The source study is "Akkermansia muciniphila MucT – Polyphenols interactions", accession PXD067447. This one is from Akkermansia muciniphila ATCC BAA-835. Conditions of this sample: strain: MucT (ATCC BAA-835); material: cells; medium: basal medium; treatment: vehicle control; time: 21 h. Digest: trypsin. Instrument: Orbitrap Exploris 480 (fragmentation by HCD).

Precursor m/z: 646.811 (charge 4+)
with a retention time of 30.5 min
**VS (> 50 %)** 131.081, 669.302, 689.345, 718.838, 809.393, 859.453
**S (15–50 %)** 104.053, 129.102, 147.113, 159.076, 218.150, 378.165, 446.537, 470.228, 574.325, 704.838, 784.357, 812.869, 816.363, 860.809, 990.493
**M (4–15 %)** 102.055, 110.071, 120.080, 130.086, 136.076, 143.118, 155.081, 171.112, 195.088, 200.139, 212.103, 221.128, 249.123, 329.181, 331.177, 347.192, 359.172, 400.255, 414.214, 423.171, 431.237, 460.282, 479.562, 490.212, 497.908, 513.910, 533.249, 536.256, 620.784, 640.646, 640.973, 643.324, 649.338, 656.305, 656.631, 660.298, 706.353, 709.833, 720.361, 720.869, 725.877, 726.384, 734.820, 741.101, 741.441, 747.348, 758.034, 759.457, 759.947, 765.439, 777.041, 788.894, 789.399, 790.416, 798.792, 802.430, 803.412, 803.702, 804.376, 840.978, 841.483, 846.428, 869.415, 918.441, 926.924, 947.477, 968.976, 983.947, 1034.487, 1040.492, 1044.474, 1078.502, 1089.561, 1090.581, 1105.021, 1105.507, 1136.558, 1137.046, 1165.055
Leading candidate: SAPGGFMTMKRDTDVMGLDNLEAK [very high]
Chemical formula: C108H178N30O37S3 | Share of listed intensity explained: 49% | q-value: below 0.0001 | Source protein: Bifunctional purine biosynthesis protein PurH (purH, B2URE6) | Residues whose order the peaks leave open: S1-A2, G5-F6, T8-K10, R11-D14
Explained peaks: imm(E) = 102.055; imm(M) = 104.053; imm(F) = 120.080; y1-H2O = 129.102; y1-NH3 = 130.086; a2 = 131.081; int GL-CO = 143.118; y1 = 147.113; int PG = 155.081; b2 = 159.076; int GL = 171.112; y2-H2O = 200.139; int PGG = 212.103; y2 = 218.150; y3-H2O = 329.181; y3 = 347.192; int PGGF = 359.172; y4 = 460.282; int PGGFM = 490.212; y5 = 574.325; y6 = 689.345; y20^3 = 758.034; y21^3 = 777.041; y14^2 = 788.894; y14^2 iso1 = 789.399; y7 = 802.430; y22^3 = 809.393; y8 = 859.453; y17^2 = 968.976; y9 = 990.493; y18^2 = 1034.487; y10 = 1089.561; y21^2 = 1165.055